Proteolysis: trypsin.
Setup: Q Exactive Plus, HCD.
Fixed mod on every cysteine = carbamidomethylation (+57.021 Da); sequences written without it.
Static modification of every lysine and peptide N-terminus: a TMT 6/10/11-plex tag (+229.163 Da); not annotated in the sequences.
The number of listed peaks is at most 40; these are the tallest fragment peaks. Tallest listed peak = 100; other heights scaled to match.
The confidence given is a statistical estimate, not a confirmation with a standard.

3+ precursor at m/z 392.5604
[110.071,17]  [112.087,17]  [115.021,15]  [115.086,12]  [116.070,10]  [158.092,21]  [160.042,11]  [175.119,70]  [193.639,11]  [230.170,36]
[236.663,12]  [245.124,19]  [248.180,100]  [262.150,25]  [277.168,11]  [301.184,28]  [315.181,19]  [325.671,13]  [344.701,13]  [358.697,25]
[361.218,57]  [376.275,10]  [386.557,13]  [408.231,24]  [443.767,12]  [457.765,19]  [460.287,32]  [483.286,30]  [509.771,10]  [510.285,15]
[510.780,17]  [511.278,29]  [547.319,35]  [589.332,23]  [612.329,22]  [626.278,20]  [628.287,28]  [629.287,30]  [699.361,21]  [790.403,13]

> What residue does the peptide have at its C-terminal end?
Residue: arginine (R).

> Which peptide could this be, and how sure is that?
RNESVVSR
ID confidence: 0.99
Close rivals: none close

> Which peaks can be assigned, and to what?
175.119 -> y1 | 262.150 -> y2 | 361.218 -> y3 | 460.287 -> y4 | 547.319 -> y5 | 790.403 -> y7 | 193.639 -> b1²⁺ | 315.181 -> b3²⁺ | 358.697 -> b4²⁺ | 408.231 -> b5²⁺ | 457.765 -> b6²⁺ | 158.092 -> y1-NH3 | 245.124 -> y2-NH3 | 483.286 -> b2-NH3 | 612.329 -> b3-NH3 | 699.361 -> b4-NH3 | 386.557 -> prec-H2O³⁺ | 112.087 -> Imm-R-NH3 | 230.170 -> intact tag

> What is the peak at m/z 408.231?
Assignment for m/z 408.231: b5²⁺, i.e. the first 5 residues (RNESV), charge 2+.

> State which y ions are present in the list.
y1, y2, y3, y4, y5 and y7.

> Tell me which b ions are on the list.
b1, b3, b4, b5 and b6.

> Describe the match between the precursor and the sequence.
Referenced to the computed m/z of 392.5613, the error is -2.3 ppm.